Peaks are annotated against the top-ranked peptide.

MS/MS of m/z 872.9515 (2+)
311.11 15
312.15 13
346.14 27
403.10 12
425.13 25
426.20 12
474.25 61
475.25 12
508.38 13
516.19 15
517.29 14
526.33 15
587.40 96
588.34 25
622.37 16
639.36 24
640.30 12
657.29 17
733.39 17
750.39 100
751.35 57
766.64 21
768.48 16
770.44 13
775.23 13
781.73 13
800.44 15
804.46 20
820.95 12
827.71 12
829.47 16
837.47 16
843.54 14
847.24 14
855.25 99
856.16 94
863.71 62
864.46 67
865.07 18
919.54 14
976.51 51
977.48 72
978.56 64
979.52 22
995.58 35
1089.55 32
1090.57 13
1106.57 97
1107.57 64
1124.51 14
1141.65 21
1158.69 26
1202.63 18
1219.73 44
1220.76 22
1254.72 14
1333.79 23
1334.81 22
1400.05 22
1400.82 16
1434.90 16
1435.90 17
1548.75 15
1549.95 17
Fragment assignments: {"346.14": "y3 +GNR", "474.25": "y4 +Q", "587.40": "y5 +L", "750.39": "y6 +Y", "977.48": "y8 +NL", "1106.57": "y9 +E", "1219.73": "y10 +L", "1333.79": "y11 +N", "1434.90": "y12 +T", "1548.75": "y13 +N", "311.11": "b3 +PVN", "526.33": "b5 +TN", "639.36": "b6 +L", "768.48": "b7 +E", "995.58": "b9 +NL", "1158.69": "b10 +Y", "733.39": "y6-NH3", "1089.55": "y9-NH3", "1202.63": "y10-NH3", "508.38": "b5-H2O", "622.37": "b6-NH3", "1141.65": "b10-NH3", "1254.72": "b11-NH3", "475.25": "y4 isotope", "588.34": "y5 isotope", "640.30": "b6 isotope", "751.35": "y6 isotope", "1090.57": "y9-NH3 isotope", "1107.57": "y9 isotope", "1220.76": "y10 isotope", "1334.81": "y11 isotope", "1435.90": "y12 isotope", "1549.95": "y13 isotope"}
Peptide: PVNTNLENLYLQGNR (99%)
Mods: none
Formula: C75H121N23O25
Backbone bonds with an ion: 10 of 14
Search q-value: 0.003
Species: Homo sapiens
Specificity: one end was not made by the enzyme

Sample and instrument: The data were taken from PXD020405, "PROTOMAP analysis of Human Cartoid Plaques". The sample is from Homo sapiens. Digestion protease: trypsin. Fragmentation was carried out by CID. Fragment masses are of low resolution, good to about 0.5 m/z.